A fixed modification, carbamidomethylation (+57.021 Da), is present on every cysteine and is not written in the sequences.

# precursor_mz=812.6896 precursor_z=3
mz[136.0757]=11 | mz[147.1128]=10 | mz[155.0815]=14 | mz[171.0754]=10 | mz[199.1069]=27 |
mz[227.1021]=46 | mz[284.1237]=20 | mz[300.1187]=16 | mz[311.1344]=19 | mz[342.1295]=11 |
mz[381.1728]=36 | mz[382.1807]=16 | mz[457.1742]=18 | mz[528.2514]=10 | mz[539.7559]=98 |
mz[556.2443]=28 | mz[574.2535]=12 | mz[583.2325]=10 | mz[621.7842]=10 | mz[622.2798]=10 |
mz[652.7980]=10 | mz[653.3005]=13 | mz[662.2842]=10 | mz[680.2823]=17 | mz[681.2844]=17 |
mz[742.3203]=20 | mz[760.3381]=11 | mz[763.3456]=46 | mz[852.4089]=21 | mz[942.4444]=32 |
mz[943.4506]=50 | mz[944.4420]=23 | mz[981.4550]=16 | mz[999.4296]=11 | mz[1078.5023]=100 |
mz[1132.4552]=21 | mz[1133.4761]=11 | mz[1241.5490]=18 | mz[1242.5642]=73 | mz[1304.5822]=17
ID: EPTM(ox)VWQEDPEPEDENLYAK
Estimated confidence: 90%
Modified residues: oxidation on M4
Molecular formula: C106H154N24O40S
Calculated mass: 2435.0475 Da
Intensity explained: 50%
Precursor neutral mass: 2435.047 Da
Residues whose order the peaks leave open: E1-P2, T3-V5, Q7-D9, P10-E11, D14-A19
Peaks accounted for: [(147.1128, "y1"), (852.4089, "y7"), (981.4550, "y8"), (1078.5023, "y9"), (539.7559, "y9++"), (652.7980, "y11++"), (227.1021, "b2"), (574.2535, "b5"), (760.3381, "b6"), (1132.4552, "b9"), (457.1742, "b4-H2O"), (556.2443, "b5-H2O"), (742.3203, "b6-H2O"), (999.4296, "b8-H2O"), (199.1069, "a2"), (342.1295, "internal-EDP"), (136.0757, "imm(Y)"), (653.3005, "y11++ M+1")]

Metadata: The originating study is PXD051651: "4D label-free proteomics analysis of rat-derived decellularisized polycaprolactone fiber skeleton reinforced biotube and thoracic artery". organism=Rattus norvegicus. Conditions of this sample: material: decellularized polycaprolactone fiber reinforced biotube. Proteins were digested with trypsin. Mass spectrometer Orbitrap Fusion, fragmentation HCD.